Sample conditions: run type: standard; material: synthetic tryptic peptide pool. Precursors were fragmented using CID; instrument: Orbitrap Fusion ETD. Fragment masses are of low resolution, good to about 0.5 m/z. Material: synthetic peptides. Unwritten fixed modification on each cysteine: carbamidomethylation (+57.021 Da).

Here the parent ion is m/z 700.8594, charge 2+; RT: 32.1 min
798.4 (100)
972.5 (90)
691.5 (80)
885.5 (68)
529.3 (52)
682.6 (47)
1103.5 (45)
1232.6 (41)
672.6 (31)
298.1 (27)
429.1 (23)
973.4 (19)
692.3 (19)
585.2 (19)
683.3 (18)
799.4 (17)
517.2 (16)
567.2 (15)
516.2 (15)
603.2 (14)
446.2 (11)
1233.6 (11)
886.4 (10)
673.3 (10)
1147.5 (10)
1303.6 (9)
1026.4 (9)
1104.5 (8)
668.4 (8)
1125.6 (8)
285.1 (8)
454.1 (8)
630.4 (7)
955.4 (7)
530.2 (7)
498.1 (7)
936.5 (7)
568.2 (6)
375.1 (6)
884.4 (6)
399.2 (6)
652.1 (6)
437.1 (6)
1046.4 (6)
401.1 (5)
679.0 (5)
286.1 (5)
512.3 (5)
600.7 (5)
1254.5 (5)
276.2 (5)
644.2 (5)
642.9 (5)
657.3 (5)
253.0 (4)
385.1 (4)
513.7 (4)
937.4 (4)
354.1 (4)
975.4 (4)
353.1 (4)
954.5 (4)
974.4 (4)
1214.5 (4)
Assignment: PAEMSSPALAAVEK
Conf.: almost certain, 99%
Molecular formula: C60H101N15O21S
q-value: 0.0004
Precursor neutral mass: 1399.704 Da
Residues whose order the peaks leave open: P7-A8
Ion assignments: 276.2 is y2; 298.1 is b3; 375.1 is y3; 401.1 is a4; 429.1 is b4; 446.2 is y4; 498.1 is b5-H2O; 516.2 is b5; 517.2 is y5; 585.2 is b6-H2O; 603.2 is b6; 630.4 is y6; 691.5 is precursor-H2O^2; 798.4 is y8; 799.4 is y8 13C; 884.4 is b9; 885.5 is y9; 886.4 is y9 13C; 954.5 is y10-H2O; 955.4 is b10; 972.5 is y10; 973.4 is y10 13C; 1026.4 is b11; 1103.5 is y11; 1104.5 is y11 13C; 1125.6 is b12; 1214.5 is y12-H2O; 1232.6 is y12; 1233.6 is y12 13C; 1254.5 is b13; 1303.6 is y13